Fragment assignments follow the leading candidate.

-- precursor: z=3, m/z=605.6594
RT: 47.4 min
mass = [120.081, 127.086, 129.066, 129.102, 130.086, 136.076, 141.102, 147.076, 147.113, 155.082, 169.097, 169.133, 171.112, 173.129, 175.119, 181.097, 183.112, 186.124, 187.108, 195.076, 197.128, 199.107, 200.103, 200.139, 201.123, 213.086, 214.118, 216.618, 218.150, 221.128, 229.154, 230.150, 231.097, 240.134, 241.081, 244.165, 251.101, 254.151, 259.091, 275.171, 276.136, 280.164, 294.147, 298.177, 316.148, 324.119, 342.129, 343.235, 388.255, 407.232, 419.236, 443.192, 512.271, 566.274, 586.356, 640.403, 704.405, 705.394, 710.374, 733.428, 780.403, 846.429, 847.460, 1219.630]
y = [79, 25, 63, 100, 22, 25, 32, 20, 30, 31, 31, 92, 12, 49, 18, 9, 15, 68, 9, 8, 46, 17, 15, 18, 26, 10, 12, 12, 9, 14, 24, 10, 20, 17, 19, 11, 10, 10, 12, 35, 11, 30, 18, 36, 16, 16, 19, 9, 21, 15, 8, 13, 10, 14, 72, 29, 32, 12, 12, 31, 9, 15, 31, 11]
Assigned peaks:
147.113	y1 +K
218.150	y2 +A
275.171	y3 +G
388.255	y4 +L
586.356	y6 +PT
733.428	y7 +F
847.460	y8 +N
1219.630	y11 +DEK
710.374	y13(2+) +TV
129.066	b2 +GA
200.103	b3 +A
129.102	y1-18
130.086	y1-17
200.139	y2-18
201.123	y2-17
240.134	int(AAP)
280.164	int(PVT-18)
298.177	int(PVT)
316.148	int(TVD)
512.271	int(PVTVD)
120.081	F immonium
Assignment: GAAPVTVDEKNFPTLGAK
Posterior probability: 0.99
Competing matches: none
Modified residues: none
Theoretical neutral mass: 1813.9574 Da
Matched intensity: 43%
Backbone bonds with an ion: 11 of 17
Order not fixed by the main ion series: G1-A2, P4-V5, T6-V7, D8-K10, P13-T14

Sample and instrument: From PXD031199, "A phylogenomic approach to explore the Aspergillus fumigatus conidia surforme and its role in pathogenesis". Recorded for this sample: material: conidial surface peptides (trypsin shaving); medium: potato dextrose agar. Proteins were cut into peptides with trypsin. Instrument | Q Exactive HF.